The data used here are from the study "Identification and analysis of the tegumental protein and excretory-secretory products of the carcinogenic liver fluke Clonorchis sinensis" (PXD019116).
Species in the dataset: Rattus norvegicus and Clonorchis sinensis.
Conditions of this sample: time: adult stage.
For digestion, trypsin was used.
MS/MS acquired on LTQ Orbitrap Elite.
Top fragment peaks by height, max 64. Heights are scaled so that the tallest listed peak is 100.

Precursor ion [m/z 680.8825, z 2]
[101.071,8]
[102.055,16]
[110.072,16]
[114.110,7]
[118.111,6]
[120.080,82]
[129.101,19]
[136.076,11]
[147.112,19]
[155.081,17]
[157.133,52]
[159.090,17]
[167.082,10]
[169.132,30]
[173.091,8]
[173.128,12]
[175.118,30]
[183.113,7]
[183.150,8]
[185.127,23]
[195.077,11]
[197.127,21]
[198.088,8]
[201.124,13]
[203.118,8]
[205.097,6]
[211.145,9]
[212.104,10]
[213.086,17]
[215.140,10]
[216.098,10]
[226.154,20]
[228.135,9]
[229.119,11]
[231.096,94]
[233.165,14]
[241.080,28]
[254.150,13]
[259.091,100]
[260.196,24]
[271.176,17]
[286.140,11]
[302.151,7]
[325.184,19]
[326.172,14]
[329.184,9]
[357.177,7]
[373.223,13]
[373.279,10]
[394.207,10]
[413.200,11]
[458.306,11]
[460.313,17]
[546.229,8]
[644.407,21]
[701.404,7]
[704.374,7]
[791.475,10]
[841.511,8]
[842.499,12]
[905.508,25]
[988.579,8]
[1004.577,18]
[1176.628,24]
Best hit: ALGDVNFSVGILR
Confidence: 99%
Mods: none; Molecular formula: C61H101N17O18; Theoretical neutral mass: 1359.7510 Da; Backbone bonds with an ion: 7 of 12; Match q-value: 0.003; Specificity: one end was not made by the enzyme; Order taken from the database: A1-L2, G3-D4, S8-V9, G10-L12
Labelled peaks: imm(F) (120.08) | a2 (157.13) | y1 (175.12) | b2 (185.13) | y2-NH3 (271.18) | LGD internal (286.14) | b4 (357.18) | y4 (458.31) | y6 (644.41) | y7 (791.48) | y8 (905.51) | y9 (1004.58) | y11 (1176.63)